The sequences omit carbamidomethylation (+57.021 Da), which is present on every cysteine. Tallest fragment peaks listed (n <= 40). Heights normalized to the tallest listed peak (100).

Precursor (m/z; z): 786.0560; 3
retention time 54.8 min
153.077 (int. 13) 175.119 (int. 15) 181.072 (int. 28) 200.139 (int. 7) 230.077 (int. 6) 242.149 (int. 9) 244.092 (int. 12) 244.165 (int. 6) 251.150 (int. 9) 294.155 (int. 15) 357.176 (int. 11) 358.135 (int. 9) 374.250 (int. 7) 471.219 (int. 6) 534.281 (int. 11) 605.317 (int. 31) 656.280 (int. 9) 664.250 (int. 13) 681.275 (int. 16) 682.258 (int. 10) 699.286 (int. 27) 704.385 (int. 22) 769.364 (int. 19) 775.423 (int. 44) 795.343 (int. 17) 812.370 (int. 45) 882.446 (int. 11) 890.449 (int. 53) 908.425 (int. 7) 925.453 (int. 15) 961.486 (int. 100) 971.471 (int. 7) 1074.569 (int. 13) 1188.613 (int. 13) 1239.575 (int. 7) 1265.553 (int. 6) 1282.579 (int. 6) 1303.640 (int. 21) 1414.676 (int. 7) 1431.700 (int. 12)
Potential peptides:
- [+43.0058]-HLSCSALLQDNIADAVACAKR, 0.99
Backbone bonds with an ion: 16 of 20
Ions assigned:
153.077 (int. 13)[a1] 175.119 (int. 15)[y1] 181.072 (int. 28)[b1] 200.139 (int. 7)[int AK] 230.077 (int. 6)[int DN] 242.149 (int. 9)[int LQ] 244.092 (int. 12)[int QD] 244.165 (int. 6)[n/a] 251.150 (int. 9)[n/a] 294.155 (int. 15)[b2] 357.176 (int. 11)[int LQD] 358.135 (int. 9)[int QDN] 374.250 (int. 7)[y3] 471.219 (int. 6)[int LQDN] 534.281 (int. 11)[y4] 605.317 (int. 31)[y5] 656.280 (int. 9)[n/a] 664.250 (int. 13)[n/a] 681.275 (int. 16)[b6-H2O] 682.258 (int. 10)[n/a] 699.286 (int. 27)[b6] 704.385 (int. 22)[y6] 769.364 (int. 19)[n/a] 775.423 (int. 44)[y7] 795.343 (int. 17)[n/a] 812.370 (int. 45)[b7] 882.446 (int. 11)[n/a] 890.449 (int. 53)[y8] 908.425 (int. 7)[n/a] 925.453 (int. 15)[b8] 961.486 (int. 100)[y9] 971.471 (int. 7)[n/a] 1074.569 (int. 13)[y10] 1188.613 (int. 13)[y11] 1239.575 (int. 7)[n/a] 1265.553 (int. 6)[b11-NH3] 1282.579 (int. 6)[b11] 1303.640 (int. 21)[y12] 1414.676 (int. 7)[y13-NH3] 1431.700 (int. 12)[y13]

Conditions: The sample material stems from Homo sapiens. Fragmentation = HCD.